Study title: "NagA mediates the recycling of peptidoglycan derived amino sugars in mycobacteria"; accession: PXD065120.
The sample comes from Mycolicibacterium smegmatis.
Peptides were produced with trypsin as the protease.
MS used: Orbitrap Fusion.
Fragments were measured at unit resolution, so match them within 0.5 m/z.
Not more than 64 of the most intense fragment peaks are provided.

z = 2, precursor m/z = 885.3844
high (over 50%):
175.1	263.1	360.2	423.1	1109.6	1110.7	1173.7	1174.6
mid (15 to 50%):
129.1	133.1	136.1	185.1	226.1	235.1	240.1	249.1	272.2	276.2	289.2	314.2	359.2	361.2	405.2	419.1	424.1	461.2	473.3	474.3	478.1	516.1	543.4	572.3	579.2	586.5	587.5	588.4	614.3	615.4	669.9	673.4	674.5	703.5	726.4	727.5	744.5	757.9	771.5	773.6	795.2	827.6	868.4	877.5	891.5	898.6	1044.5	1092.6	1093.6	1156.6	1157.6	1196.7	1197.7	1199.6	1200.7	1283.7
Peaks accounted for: y1 at 175.1, y2 at 289.2, y3 at 360.2, y4 at 473.3, y5 at 586.5, y6 at 673.4, y7 at 744.5, y8 at 891.5, y11 at 1173.7, y11++ at 587.5, b2 at 263.1, b3 at 423.1, y2-NH3 at 272.2, y7-H2O at 726.4, b3-H2O at 405.2, b5-H2O at 579.2, a2 at 235.1, y3 isotope at 361.2, b3 isotope at 424.1
Possible identities:
1. M(ox)DC(cam)SSPNAM(ox)ASLIANR (confidence 99%)
Modified residues: oxidation on M1, carbamidomethylation on C3 and oxidation on M9 | Calculated monoisotopic mass: 1768.7542 Da | Matched intensity: 37% | Cleavages seen: 11 of 15 | Protein: Phosphoglucomutase, alpha-D-glucose phosphate-specific (pgm, A0QUA6) | Protein positions: 278-293 | Order not shown by the fragments: M1-D2, P6-A8